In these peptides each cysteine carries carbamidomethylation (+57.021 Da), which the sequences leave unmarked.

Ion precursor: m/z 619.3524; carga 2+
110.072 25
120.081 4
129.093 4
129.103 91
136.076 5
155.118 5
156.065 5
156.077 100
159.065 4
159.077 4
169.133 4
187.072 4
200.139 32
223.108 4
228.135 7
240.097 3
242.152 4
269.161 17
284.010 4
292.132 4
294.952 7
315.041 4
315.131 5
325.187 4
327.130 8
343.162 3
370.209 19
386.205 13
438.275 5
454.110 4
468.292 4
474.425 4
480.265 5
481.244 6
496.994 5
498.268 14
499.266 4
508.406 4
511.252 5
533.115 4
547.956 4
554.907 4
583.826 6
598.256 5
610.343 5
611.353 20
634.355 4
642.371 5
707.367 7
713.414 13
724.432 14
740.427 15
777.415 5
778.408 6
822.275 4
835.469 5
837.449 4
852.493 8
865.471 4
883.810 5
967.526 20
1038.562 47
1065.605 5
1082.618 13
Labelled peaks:
y(1) +H	156.077
y(2) +L	269.161
y(3) +T	370.209
y(4) +Q	498.268
y(5) +I	611.353
y(6) +L	724.432
y(7) +Q	852.493
y(8) +D	967.526
y(9) +A	1038.562
y(10)++ +K	583.826
b(2) +AK	200.139
b(4) +AD	386.205
b(7) +QLI	740.427
b(10) +QTL	1082.618
y(4)-H2O	480.265
y(4)-NH3	481.244
y(7)-NH3	835.469
b(10)-NH3	1065.605
parent-H2O++	610.343
int. AD-CO	159.077
int. AD	187.072
int. QL	242.152
int. ADQ	315.131
immonium H	110.072
Plausible peptides:
#1 AKADQLIQTLH (confidence 99%)
Elemental formula: C54H92N16O17; Error: +6.1 ppm; Intensity explained: 59%; Order not shown by the fragments: none

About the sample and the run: Species sampled: Homo sapiens. Fragmentation | HCD.